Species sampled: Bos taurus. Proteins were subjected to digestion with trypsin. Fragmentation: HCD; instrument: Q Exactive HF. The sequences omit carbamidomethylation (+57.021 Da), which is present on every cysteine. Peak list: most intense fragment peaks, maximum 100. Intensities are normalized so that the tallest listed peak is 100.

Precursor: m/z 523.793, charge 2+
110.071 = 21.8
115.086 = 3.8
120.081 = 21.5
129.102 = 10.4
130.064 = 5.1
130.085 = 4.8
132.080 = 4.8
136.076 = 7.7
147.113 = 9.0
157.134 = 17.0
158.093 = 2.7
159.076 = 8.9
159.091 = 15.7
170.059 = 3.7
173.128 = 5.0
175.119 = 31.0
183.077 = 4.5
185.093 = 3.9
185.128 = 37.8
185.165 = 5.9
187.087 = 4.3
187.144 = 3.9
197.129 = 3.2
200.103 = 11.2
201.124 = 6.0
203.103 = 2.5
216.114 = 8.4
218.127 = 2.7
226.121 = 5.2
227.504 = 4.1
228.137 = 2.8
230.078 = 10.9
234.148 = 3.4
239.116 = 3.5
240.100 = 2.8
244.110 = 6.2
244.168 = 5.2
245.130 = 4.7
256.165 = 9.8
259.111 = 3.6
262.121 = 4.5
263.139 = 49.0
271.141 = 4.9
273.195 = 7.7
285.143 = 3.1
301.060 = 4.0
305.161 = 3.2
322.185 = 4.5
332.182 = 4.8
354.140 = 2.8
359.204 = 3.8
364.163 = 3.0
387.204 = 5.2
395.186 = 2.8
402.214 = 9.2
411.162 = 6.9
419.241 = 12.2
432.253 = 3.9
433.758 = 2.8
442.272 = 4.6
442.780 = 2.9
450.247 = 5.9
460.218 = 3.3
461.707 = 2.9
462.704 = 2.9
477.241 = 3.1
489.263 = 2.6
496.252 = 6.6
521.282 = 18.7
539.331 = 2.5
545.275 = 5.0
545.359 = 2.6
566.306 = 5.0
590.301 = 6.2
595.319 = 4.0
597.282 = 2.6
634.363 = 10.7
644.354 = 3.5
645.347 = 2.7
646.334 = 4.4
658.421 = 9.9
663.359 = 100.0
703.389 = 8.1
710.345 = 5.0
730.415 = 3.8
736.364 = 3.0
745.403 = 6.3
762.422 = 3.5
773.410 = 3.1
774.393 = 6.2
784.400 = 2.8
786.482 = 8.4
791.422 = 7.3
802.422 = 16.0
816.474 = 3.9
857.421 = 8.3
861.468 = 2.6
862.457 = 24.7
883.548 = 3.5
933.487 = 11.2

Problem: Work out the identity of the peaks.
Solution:
| m/z | ion |
|---|---|
| 120.081 | imm. F |
| 157.134 | a_2 |
| 158.093 | y_1-NH3 |
| 175.119 | y_1 |
| 185.128 | b_2 |
| 256.165 | b_3 |
| 271.141 | internal AAQ |
| 305.161 | y_2-NH3 |
| 322.185 | y_2 |
| 332.182 | y_5++ |
| 402.214 | y_3-NH3 |
| 419.241 | y_3 |
| 566.306 | y_4 |
| 646.334 | y_5-NH3 |
| 663.359 | y_5 |
| 774.393 | y_6-NH3 |
| 791.422 | y_6 |
| 862.457 | y_7 |
| 933.487 | y_8 |

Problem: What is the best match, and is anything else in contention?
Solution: {"LAAQPFPFR": "99%"}

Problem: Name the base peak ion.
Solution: m/z: 663.359 | Ion: y_5 | Description: the last 5 residues (PFPFR), charge 1+

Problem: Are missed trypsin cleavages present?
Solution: No.